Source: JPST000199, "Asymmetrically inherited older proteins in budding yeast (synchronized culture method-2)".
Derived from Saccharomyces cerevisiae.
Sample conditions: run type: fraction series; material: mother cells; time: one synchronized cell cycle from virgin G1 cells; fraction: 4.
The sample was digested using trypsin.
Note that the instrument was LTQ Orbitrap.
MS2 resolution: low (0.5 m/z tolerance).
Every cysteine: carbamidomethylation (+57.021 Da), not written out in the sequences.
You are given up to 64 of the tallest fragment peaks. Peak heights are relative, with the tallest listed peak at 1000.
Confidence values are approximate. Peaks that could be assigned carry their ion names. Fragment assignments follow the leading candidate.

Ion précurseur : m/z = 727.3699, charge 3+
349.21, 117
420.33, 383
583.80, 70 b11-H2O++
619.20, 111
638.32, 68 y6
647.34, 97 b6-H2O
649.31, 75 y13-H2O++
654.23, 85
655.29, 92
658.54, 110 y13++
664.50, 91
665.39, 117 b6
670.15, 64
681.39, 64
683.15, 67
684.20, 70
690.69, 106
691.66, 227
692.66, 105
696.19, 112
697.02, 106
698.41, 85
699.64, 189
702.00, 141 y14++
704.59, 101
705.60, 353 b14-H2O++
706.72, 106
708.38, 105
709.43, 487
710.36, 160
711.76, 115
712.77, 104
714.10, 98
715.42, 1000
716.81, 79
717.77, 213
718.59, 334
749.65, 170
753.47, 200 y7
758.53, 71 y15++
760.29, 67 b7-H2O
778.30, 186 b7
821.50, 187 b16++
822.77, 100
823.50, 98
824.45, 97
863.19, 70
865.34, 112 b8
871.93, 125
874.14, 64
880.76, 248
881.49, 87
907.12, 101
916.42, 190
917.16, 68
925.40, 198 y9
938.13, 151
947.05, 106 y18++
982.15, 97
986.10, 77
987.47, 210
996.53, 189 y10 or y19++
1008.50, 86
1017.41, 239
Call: STVETFISSMTATADVLAMAK[Label:13C(6)]
Conf.: 90%
Other possibilities: none
PTMs: a heavy SILAC label on K21 | Calculated monoisotopic mass: 2179.0848 Da | Intensity explained: 24% | From protein: Cytochrome b-c1 complex subunit Rieske, mitochondrial (RIP1, P08067)